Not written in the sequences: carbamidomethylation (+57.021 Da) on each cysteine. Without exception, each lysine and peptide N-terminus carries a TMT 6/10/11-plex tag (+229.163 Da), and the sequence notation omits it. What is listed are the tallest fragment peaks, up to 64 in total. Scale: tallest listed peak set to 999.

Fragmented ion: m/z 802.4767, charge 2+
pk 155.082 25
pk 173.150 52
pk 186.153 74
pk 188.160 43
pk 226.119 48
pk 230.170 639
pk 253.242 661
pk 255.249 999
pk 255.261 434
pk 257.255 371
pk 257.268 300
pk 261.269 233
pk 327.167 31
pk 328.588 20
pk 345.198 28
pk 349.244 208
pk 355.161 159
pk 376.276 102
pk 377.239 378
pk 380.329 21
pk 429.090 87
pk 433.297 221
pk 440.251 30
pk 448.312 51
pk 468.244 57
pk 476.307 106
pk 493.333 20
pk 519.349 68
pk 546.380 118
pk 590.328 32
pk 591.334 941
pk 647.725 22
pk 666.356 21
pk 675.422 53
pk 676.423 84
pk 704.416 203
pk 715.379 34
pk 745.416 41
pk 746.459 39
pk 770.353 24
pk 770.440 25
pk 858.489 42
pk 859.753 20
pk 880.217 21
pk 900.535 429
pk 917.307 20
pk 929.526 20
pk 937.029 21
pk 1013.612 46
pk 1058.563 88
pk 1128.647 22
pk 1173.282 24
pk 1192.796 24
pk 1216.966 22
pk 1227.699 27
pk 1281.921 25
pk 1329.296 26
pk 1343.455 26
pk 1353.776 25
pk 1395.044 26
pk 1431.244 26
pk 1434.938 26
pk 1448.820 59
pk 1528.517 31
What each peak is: int(PGA) at 226.119, intact tag at 230.170, a1 at 349.244, int(PGAE) at 355.161, y1 at 376.276, b1 at 377.239, y2 at 433.297, a2 at 448.312, int(PGAEI) at 468.244, b2 at 476.307, y3 at 546.380, b3 at 591.334, y4 at 675.422, a4 at 676.423, b4 at 704.416, y5 at 746.459, b6 at 858.489, y7 at 900.535, b7 at 929.526, y8 at 1013.612, b8 at 1058.563, y9 at 1128.647, y10 at 1227.699
Top candidate: FVDLPGAEIGK
Match confidence: very high
Molecular formula: C69[13C]8H124N14[15N]2O20 | Theoretical neutral mass: 1602.9387 Da | Error: +0.1 ppm | Intensity explained: 50% | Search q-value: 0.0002 | Source protein: Bifunctional glutamate/proline--tRNA ligase (A0A3Q2GC26) | Species: Cyprinodon variegatus | Precursor neutral mass: 1602.939 Da

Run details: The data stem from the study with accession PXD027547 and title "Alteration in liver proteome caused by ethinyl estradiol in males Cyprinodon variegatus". Sampled organism(s): Cyprinodon variegatus. Recorded for this sample: run type: fraction series; material: liver; sex: male; TMT mix: 5 ethinyl estradiol 100 ng/L pools and 5 solvent control (DMSO) pools; time: 7 days exposure. Proteins were subjected to digestion with trypsin. Acquisition instrument: LTQ Orbitrap Elite.